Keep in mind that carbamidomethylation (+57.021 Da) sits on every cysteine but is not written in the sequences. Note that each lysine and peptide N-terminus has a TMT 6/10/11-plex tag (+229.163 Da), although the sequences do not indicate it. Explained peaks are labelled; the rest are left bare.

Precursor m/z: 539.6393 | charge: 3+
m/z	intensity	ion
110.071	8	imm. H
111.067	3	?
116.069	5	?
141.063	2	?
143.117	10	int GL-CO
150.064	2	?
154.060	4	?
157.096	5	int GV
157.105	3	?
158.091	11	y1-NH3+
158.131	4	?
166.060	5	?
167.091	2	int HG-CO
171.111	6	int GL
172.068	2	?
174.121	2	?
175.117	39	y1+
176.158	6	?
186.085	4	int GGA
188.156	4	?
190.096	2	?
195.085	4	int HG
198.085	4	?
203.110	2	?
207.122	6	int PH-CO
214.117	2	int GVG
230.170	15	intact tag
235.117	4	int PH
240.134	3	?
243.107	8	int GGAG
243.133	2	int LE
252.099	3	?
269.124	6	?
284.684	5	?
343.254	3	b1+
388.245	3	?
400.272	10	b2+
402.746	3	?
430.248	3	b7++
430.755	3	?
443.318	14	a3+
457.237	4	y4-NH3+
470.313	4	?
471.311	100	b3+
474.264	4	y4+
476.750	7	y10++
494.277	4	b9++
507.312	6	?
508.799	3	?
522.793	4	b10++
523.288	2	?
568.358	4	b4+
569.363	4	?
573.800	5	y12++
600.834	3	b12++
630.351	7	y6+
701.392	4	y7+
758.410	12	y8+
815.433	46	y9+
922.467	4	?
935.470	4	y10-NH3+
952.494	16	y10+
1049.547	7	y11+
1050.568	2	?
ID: LGAPPHGGAGVGLER
Probability correct: 99%
Modified residues: only the fixed ones | Elemental formula: C68[13C]4H118N21[15N]O20 | Theoretical neutral mass: 1615.8997 Da | Precursor mass error: -2.3 ppm | Share of listed intensity explained: 79% | Neutral mass: 1615.896 Da

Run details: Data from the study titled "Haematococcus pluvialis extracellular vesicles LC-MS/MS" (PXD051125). Recorded for this sample: organism: Haematococcus pluvialis; material: extracellular vesicles from culture medium; treatment: high light (350 µmol/m2/s) and sodium acetate (45 mM) stress; extract: exosome protein extraction kit, tryptic peptides; method: TMT labelling, HPLC fractionation, LC-MS/MS. Digestion: trypsin.